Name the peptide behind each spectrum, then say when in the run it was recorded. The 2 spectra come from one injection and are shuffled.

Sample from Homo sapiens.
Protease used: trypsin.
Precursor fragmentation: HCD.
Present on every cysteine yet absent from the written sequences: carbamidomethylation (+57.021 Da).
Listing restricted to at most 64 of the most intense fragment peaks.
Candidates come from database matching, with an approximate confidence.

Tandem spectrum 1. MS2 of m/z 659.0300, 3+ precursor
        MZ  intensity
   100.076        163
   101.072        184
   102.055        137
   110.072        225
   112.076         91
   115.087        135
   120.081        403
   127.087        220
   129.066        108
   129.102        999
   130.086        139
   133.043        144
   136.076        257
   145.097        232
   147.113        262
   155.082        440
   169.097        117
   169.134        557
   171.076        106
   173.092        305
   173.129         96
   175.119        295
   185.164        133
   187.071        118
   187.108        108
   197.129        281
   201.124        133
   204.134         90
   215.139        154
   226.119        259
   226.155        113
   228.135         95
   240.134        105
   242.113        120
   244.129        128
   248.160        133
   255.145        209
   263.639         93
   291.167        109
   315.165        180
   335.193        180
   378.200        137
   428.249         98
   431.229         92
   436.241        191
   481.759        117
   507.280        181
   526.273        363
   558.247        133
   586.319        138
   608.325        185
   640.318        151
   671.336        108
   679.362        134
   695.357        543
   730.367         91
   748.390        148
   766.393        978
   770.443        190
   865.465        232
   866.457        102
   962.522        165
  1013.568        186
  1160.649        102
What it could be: {"ATAALKVDVSGPVASTATSTK": "99%"}
Annotation: 147.11 y1, 248.16 y2, 335.19 y3, 436.24 y4, 507.28 y5, 608.33 y6, 695.36 y7, 766.39 y8, 865.47 y9, 962.52 y10, 481.76 y10 2+, 173.09 b2, 244.13 b3, 315.17 b4, 428.25 b5, 770.44 b8, 1013.57 b11, 129.10 y1-H2O, 130.09 y1-NH3, 748.39 y8-H2O, 155.08 b2-H2O, 226.12 b3-H2O, 145.10 a2, 169.10 int(VS-H2O), 169.13 int(PV-CO), 187.11 int(VS), 197.13 int(PV), 242.11 int(SGP)
RT: 57.7 min

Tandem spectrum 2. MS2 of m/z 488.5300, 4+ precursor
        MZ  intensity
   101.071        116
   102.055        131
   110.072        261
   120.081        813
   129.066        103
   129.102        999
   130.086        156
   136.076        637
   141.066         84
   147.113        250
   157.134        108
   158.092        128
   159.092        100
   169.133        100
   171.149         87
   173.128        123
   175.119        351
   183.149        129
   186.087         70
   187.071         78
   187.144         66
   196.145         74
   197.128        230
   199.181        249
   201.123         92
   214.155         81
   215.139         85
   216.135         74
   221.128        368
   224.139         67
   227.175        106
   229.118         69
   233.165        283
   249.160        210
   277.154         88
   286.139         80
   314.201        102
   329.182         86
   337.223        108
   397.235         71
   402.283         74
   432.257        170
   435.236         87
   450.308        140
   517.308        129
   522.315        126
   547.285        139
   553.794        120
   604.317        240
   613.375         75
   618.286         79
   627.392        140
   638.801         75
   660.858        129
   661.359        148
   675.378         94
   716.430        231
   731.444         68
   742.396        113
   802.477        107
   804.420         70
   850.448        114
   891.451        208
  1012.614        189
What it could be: {"QLLLYLTSKSEKDAVSR": "90%"}
Annotation: 175.12 y1, 432.26 y4, 547.29 y5, 675.38 y6, 804.42 y7, 891.45 y8, 553.79 y10 2+, 604.32 y11 2+, 660.86 y12 2+, 742.40 y13 2+, 158.09 y1-NH3, 224.14 b2-H2O, 337.22 b3-H2O, 450.31 b4-H2O, 613.38 b5-H2O, 522.32 b9-NH3 2+, 101.07 a1, 214.16 a2, 286.14 int(DAV), 102.06 imm E, 136.08 imm Y, 661.36 y12 2+ isotope
RT: 78.1 min